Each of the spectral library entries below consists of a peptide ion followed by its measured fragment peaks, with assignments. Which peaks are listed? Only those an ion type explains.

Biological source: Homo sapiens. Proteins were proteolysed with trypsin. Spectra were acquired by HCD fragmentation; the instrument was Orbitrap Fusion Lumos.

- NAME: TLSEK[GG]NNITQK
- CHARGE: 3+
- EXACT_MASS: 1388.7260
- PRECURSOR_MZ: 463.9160
          m/z интенсивность     отнесение
=========================================
      129.102          1000        y1-H2O
      187.144           363            a2
      147.112           217            y1
      130.086           135        y1-NH3
      376.219           115            y3
      215.139            52            b2
      717.386            36            y6
      258.146            33        y2-NH3
      257.160            30        y2-H2O
      275.171            27            y2
      603.348            25            y5
      489.304            25            y4
      959.531            22            y7
      480.266            21          y7++
$$$$
Conf.: 99%